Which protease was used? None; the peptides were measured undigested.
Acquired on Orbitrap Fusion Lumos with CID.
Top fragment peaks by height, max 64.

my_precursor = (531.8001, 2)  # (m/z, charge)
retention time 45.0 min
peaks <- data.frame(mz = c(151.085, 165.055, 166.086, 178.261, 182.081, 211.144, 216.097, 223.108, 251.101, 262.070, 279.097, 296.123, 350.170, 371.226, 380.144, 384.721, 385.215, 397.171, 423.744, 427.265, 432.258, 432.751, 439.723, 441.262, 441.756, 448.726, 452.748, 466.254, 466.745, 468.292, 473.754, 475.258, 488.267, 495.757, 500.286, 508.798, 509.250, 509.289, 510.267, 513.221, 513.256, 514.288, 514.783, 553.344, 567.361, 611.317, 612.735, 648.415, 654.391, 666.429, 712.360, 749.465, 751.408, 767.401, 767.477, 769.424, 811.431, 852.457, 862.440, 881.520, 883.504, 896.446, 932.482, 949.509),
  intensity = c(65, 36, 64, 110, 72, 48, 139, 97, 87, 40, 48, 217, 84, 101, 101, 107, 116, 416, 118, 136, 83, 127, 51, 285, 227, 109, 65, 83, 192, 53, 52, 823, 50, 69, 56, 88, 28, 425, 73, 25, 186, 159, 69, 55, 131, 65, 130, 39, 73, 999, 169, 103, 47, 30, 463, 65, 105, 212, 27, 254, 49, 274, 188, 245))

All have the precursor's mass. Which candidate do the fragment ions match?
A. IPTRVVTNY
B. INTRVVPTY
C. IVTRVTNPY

Best fit: A
Totals of matched b and y ions: 14 for A, 5 for B and 5 for C.

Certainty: very strong
Marked peaks: 182.08 (y1); 211.14 (b2); 216.10 (internal TN); 279.10 (y2-NH3); 296.12 (y2); 380.14 (y3-NH3); 397.17 (y3); 432.26 (b8-H2O²⁺); 432.75 (b8-NH3²⁺); 441.26 (b8²⁺); 466.25 (y8-H2O²⁺); 466.75 (y8-NH3²⁺); 468.29 (b4); 475.26 (y8²⁺); 553.34 (internal PTRVV); 567.36 (b5); 648.42 (b6-H2O); 654.39 (internal PTRVVT); 666.43 (b6); 749.47 (b7-H2O); 751.41 (y6); 767.48 (b7); 852.46 (y7); 881.52 (b8); 932.48 (y8-NH3); 949.51 (y8)